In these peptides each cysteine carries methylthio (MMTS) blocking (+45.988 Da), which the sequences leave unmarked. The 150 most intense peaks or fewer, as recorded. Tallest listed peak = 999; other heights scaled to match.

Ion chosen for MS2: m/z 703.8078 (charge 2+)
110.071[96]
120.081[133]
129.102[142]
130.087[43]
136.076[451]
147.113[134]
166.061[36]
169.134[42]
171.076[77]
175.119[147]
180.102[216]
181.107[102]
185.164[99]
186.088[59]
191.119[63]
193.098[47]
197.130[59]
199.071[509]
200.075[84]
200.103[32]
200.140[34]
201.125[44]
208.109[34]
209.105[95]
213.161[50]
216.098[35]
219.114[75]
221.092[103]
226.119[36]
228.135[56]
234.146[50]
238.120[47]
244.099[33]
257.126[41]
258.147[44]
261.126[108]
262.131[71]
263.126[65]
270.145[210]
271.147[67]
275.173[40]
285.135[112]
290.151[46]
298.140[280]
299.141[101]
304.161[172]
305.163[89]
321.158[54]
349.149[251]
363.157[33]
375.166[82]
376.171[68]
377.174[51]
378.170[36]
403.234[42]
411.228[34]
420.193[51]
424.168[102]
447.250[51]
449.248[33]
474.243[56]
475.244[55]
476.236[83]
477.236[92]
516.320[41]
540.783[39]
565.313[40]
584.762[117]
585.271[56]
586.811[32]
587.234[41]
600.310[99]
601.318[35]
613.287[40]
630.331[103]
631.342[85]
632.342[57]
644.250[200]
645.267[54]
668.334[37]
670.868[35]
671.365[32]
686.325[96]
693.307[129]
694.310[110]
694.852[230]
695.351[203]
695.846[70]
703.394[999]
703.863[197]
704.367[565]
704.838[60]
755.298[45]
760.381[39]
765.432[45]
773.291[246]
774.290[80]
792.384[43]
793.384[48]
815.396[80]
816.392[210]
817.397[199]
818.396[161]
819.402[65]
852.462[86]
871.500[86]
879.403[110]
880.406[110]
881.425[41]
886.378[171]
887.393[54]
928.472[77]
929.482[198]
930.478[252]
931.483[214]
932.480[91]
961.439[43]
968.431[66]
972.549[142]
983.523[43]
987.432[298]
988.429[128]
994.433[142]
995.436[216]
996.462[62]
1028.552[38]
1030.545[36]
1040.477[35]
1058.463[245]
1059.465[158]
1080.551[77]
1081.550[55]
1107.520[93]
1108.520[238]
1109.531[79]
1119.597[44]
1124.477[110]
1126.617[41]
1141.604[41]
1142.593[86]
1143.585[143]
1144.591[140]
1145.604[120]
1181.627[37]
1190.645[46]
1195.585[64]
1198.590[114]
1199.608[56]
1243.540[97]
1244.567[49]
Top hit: YGQATIEGYCQK [99%]
Mods: only the fixed ones; Elemental formula: C60H91N15O20S2; Error: +0.3 ppm; Intensity explained: 21%; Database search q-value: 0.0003; Organism: Rattus norvegicus; Residues the ladder does not order: none
Peak identities: {"136.076": "immonium Y", "987.432": "y8", "349.149": "b3", "773.291": "y6", "1058.463": "y9", "644.250": "y5", "886.378": "y7", "1059.465": "y9 13C", "129.102": "y1-H2O", "147.113": "y1", "988.429": "y8 13C", "584.762": "y10-H2O++", "221.092": "b2", "424.168": "y3", "1243.540": "y11", "774.290": "y6 13C", "321.158": "a3", "420.193": "b4", "193.098": "a2", "755.298": "y6-H2O", "258.147": "y2-NH3", "130.087": "y1-NH3", "257.126": "GQA internal", "587.234": "y4", "275.173": "y2"}

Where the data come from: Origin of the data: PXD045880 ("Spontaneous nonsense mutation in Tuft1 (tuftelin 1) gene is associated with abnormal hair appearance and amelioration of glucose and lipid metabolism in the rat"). The sample derives from Rattus norvegicus. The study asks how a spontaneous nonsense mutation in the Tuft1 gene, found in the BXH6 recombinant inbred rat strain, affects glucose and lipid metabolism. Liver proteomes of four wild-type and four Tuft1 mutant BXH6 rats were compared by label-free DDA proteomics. Protease for the digest: trypsin. Mass spectrometer: Orbitrap Exploris 480. Fragmentation method: HCD.